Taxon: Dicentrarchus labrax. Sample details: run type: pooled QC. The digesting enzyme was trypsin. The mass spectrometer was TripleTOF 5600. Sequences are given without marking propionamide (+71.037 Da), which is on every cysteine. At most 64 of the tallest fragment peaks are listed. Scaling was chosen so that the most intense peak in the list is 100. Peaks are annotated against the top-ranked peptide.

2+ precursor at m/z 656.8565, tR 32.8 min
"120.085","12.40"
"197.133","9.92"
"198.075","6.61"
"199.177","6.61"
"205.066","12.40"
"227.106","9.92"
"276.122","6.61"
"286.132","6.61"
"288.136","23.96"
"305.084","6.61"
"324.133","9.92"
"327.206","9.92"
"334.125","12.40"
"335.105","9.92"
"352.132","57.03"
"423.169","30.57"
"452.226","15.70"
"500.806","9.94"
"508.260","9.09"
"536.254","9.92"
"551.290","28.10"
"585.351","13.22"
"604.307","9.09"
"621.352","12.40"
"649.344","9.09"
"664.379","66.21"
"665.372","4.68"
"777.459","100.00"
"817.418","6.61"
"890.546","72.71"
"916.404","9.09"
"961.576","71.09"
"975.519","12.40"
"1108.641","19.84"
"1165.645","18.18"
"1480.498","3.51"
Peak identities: 205.07 = b2 | 288.14 = b3-64 | 324.13 = a3 | 334.13 = b3-18 | 352.13 = b3 | 423.17 = b4 | 452.23 = y3 | 508.26 = a5 | 536.25 = b5 | 551.29 = y4 | 649.34 = b6 | 664.38 = y5 | 777.46 = y6 | 890.55 = y7 | 961.58 = y8 | 975.52 = b9 | 1108.64 = y9
Interpretation: M(ox)GFAILLVNYR
Chance of being right: 99%
Explained intensity: 77%; Neutral mass: 1311.698 Da